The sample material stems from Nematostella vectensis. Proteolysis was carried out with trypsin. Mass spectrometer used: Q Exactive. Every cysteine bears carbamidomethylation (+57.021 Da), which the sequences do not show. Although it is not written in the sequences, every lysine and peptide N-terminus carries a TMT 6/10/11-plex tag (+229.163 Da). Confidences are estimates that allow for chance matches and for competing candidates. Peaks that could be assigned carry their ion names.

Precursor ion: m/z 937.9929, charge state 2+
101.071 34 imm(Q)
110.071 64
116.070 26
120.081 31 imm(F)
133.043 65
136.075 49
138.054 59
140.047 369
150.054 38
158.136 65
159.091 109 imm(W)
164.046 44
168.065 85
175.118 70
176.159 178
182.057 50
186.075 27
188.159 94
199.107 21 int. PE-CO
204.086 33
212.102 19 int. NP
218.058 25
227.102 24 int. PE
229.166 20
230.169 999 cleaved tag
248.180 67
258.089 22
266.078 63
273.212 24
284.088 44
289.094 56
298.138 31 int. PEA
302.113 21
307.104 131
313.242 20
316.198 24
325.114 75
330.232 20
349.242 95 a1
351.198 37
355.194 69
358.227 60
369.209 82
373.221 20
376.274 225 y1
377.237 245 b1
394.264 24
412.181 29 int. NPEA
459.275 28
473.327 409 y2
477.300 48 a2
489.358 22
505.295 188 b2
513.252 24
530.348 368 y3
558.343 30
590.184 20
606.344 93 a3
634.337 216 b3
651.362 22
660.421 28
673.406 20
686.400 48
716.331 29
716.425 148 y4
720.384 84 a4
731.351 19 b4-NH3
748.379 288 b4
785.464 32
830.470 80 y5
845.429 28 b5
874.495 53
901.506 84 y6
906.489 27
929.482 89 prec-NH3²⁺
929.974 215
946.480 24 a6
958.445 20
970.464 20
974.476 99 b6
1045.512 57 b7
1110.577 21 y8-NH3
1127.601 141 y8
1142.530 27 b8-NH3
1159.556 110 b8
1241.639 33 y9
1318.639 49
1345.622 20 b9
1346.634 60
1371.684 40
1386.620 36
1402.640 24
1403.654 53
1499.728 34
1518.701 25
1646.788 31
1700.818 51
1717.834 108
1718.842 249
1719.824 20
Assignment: FQENPEANWGPK
How sure: firm, 99%
Mods: only the fixed ones; Formula: C80[13C]8H129N19[15N]2O24; Theoretical neutral mass: 1873.9728 Da; Mass error: -0.9 ppm; Backbone bonds with an ion: 11 of 11; Neutral mass: 1873.971 Da; Residues whose order the peaks leave open: none